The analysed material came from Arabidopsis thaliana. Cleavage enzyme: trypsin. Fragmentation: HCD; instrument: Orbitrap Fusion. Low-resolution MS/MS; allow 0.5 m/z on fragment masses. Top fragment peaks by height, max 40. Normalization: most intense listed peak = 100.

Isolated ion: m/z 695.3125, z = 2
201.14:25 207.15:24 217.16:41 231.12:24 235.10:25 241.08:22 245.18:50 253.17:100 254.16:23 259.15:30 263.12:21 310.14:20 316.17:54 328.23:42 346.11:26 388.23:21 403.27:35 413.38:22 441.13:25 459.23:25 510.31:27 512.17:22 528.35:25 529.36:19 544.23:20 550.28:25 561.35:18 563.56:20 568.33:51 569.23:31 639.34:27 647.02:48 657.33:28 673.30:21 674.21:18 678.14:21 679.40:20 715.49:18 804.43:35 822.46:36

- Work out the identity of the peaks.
  * 253.17 = y2
* 568.33 = y5
* 715.49 = y6
* 259.15 = b2
* 346.11 = b3
* 459.23 = b4
* 822.46 = b7
* 550.28 = y5-18
* 241.08 = b2-18
* 328.23 = b3-18
* 528.35 = b5-18
* 657.33 = b6-18
* 804.43 = b7-18
* 231.12 = a2

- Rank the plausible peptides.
  EESLSEFPFASF
Confidence: 99%